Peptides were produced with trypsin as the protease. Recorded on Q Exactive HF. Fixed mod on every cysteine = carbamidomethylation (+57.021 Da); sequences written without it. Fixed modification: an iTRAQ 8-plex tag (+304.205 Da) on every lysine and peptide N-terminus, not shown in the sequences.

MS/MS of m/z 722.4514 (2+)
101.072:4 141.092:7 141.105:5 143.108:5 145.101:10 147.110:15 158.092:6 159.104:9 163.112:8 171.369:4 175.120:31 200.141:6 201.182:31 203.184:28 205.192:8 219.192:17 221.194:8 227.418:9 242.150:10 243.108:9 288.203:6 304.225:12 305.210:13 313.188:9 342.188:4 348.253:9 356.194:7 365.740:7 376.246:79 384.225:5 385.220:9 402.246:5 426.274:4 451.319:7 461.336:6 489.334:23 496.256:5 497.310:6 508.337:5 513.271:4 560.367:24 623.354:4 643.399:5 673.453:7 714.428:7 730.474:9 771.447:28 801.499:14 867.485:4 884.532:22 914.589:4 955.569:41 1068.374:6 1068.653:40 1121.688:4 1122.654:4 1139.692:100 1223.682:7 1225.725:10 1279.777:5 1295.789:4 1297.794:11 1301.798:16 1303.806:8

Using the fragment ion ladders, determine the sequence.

The precursor has m/z 722.4514 and charge 2+, which gives a neutral mass of 1442.888 Da.

From the C-terminus, the y series, with water plus one proton (19.018) as its origin:
y1 175.120: +156.102 = R
y2 288.203: +113.083 = L/I
y3 402.246: +114.043 = N
y5 643.399: +241.153 = a gap (could be L/I + Q, in either order)
y6 714.428: +71.029 = A
y7 771.447: +57.019 = G
y8 884.532: +113.085 = L/I
y9 955.569: +71.037 = A
y10 1068.653: +113.084 = L/I
Between the last y ion and the whole peptide (MH+): 375.24 = A with the terminal +304.21

b series, read from the N-terminus, beginning at a proton (1.007):
b1 376.246: +375.239 = A with the terminal +304.21
b2 489.334: +113.088 = L/I
b3 560.367: +71.033 = A
b4 673.453: +113.086 = L/I
b5 730.474: +57.021 = G
b6 801.499: +71.025 = A
b7 914.589: +113.090 = L/I

From b 914.589, y 402.246 and the neutral mass: 128.07 = Q

The matched peptide reads ALALGALQNIR and has a calculated mass of 1442.888 Da. These steps cannot tell L from I.

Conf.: very high
Fragment annotation:
b9-NH3 1139.69
b1 376.25
y9 955.57
y10 1068.65
y1 175.12
y7 771.45
b3 560.37
b2 489.33
y8 884.53
b6 801.50
cleaved tag 305.21
internal-LQ 242.15
y3-NH3 385.22
internal-ALQ 313.19
internal-QN 243.11
a1 348.25
b5 730.47
b4 673.45
y6 714.43
internal-LQN 356.19
y1-NH3 158.09
a2 461.34
y2 288.20
y5 643.40
y3 402.25
b7 914.59
y4-NH3 513.27
Imm-Q 101.07